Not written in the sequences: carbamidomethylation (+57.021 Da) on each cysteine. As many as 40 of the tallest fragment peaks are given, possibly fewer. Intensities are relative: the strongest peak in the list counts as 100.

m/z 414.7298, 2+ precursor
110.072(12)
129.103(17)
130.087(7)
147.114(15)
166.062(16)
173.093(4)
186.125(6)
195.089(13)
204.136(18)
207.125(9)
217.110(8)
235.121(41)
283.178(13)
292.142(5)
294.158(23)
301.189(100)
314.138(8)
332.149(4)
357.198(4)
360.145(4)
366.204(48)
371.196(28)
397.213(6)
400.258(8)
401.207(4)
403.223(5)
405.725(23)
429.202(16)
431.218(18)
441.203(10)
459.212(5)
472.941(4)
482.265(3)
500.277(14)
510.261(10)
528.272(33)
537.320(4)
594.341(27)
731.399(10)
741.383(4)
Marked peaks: y1+ +K (147.114) | y2+ +G (204.136) | y3+ +P (301.189) | y4+ +V (400.258) | y5+ +H (537.320) | y6+ +G (594.341) | y7+ +H (731.399) | y7++ (366.204) | b2+ +PH (235.121) | b3+ +G (292.142) | b4+ +H (429.202) | b5+ +V (528.272) | y1-H2O+ (129.103) | y1-NH3+ (130.087) | y2-H2O+ (186.125) | y3-H2O+ (283.178) | b2-H2O+ (217.110) | b5-H2O+ (510.261) | a2+ (207.125) | a4+ (401.207) | a5+ (500.277) | parent-H2O++ (405.725) | int(HG) (195.089) | int(GHV) (294.158) | int(HGH) (332.149) | int(HGHV) (431.218) | imm(H) (110.072)
Call: PHGHVPGK (0.99)
Modifications: none; Molecular formula: C37H57N13O9; Error: +5.8 ppm; Intensity explained: 83%; Organism: Homo sapiens; Observed mass: 827.445 Da

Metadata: The specimen is from Homo sapiens. The data were collected using HCD fragmentation.